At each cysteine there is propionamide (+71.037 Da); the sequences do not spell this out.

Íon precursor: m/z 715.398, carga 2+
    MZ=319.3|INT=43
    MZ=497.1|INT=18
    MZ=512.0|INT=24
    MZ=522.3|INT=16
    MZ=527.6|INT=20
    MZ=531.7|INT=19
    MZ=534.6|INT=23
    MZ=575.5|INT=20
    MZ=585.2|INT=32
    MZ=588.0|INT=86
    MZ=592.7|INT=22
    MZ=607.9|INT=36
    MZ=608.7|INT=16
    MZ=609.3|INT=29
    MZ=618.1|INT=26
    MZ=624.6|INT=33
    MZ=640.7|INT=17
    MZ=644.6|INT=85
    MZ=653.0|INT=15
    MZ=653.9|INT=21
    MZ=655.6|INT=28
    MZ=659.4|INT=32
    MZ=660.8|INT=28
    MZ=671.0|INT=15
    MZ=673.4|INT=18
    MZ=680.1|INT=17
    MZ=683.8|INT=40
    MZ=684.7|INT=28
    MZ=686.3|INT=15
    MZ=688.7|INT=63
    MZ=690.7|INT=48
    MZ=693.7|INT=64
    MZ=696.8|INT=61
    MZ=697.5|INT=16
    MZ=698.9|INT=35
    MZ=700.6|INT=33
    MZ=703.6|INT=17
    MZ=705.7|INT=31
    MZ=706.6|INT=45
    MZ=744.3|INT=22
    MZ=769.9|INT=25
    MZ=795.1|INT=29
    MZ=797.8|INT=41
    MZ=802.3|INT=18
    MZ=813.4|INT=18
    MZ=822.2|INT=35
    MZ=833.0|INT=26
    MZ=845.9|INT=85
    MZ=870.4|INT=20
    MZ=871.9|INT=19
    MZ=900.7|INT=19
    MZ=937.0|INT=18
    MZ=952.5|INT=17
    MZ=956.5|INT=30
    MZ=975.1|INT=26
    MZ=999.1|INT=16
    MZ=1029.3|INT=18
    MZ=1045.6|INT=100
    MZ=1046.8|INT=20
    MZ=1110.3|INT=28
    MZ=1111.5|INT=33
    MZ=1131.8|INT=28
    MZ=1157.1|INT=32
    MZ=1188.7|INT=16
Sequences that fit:
- AALEAEGKEVLATK, 99%
Elemental formula: C62H108N16O22
Calculated monoisotopic mass: 1428.7824 Da
Explained intensity: 25%
Protein match: 5,10-methylenetetrahydrofolate reductase (CPZ25_011930, A0A4P9C970)
Peak identities: 319.3 y3, 585.2 b6, 588.0 y11(2+), 644.6 y12(2+), 680.1 y13(2+), 706.6 prec-18(2+), 956.5 y9-18, 1045.6 y10, 1046.8 y10 isotope, 1111.5 b11

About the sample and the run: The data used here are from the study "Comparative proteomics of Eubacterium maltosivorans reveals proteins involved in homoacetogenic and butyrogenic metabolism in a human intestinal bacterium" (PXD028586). Sample origin: Eubacterium maltosivorans. Eubacterium maltosivorans, a human intestinal acetogen, was grown on lactate plus acetate, on H2/CO2, or on glucose to find proteins involved in lactate use and in the Wood-Ljungdahl pathway. Cell proteomes from each growth condition (three biological replicates each) were compared. Recorded for this sample: material: cells; time: late exponential phase. The proteins underwent trypsin digestion. Instrument: LTQ Orbitrap, CID. Fragment m/z values are accurate only to about 0.5.